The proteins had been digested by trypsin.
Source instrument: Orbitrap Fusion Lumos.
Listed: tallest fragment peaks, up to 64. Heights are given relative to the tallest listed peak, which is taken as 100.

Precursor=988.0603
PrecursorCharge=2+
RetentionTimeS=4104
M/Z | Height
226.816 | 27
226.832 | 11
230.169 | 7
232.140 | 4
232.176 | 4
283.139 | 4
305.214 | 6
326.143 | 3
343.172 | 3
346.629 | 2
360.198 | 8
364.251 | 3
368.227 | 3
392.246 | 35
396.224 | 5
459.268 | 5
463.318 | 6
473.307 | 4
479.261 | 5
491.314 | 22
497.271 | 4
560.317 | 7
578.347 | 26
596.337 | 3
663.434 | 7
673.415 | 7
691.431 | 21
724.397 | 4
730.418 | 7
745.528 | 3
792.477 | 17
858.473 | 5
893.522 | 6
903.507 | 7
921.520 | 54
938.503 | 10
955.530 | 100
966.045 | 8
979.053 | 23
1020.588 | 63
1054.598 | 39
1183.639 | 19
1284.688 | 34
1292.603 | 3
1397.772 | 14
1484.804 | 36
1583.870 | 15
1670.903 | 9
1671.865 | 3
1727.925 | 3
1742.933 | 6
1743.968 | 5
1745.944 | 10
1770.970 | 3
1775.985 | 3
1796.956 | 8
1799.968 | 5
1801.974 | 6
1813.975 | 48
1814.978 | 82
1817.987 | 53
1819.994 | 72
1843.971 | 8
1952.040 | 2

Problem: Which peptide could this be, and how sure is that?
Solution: [TMTpro]-SVSLTEVPQGLTVQGR
How sure: secure

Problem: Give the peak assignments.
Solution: {"232.140": "y2", "283.139": "internal-PQG", "305.214": "tag ion", "343.172": "y3-17", "360.198": "y3", "364.251": "a1", "392.246": "b1", "396.224": "internal-PQGL", "459.268": "y4", "463.318": "a2", "473.307": "b2-18", "491.314": "b2", "497.271": "internal-PQGLT", "560.317": "y5", "578.347": "b3", "596.337": "internal-PQGLTV", "663.434": "a4", "673.415": "b4-18", "691.431": "b4", "730.418": "y7", "792.477": "b5", "858.473": "y8", "893.522": "a6", "903.507": "b6-18", "921.520": "b6", "938.503": "y9-17", "955.530": "y9", "979.053": "precursor-18^2", "1020.588": "b7", "1054.598": "y10", "1183.639": "y11", "1284.688": "y12", "1397.772": "y13", "1484.804": "y14", "1583.870": "y15", "1743.968": "b14"}